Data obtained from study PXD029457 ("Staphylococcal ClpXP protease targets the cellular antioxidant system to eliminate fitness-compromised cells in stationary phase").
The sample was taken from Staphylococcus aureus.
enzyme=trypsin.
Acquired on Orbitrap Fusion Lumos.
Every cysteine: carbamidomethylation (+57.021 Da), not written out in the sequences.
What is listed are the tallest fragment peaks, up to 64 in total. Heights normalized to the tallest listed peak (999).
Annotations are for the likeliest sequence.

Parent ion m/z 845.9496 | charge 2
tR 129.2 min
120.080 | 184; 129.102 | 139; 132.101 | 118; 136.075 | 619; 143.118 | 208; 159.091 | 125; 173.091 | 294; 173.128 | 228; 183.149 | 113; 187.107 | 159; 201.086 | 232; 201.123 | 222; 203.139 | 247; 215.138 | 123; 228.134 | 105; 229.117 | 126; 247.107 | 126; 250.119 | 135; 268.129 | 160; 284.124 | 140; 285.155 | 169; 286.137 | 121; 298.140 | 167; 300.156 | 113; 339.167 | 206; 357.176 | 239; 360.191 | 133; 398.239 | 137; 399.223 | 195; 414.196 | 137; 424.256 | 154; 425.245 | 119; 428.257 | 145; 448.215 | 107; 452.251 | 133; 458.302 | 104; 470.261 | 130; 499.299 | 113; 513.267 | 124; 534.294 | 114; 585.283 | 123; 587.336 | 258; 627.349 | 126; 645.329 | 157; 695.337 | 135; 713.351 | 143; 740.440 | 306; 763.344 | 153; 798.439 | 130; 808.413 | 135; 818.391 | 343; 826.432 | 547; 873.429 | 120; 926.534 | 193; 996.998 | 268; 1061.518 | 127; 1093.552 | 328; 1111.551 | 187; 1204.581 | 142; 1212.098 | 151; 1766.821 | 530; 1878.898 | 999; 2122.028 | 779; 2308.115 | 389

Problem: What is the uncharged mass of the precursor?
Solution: Result 1689.885 Da; calc: (m/z − 1.00728) × 2.

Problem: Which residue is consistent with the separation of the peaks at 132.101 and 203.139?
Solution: Gap of 71.038 observed, consistent with residue mass 71.037 for alanine (A).

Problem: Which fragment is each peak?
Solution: 132.101: y1 | 203.139: y2 | 201.086: b2 | 300.156: b3 | 357.176: b4 | 470.261: b5 | 713.351: b7 | 826.432: b8 | 1111.551: b11 | 339.167: b4-18 | 452.251: b5-18 | 695.337: b7-18 | 808.413: b8-18 | 1093.552: b11-18 | 173.091: a2 | 798.439: a8 | 228.134: internal AVG | 268.129: internal PST-18 | 286.137: internal PST | 398.239: internal VGIQ | 399.223: internal LPST | 414.196: internal GIQD | 136.075: immonium Y

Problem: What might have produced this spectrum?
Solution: EAVGIQDLPSTLYTAL (almost certain)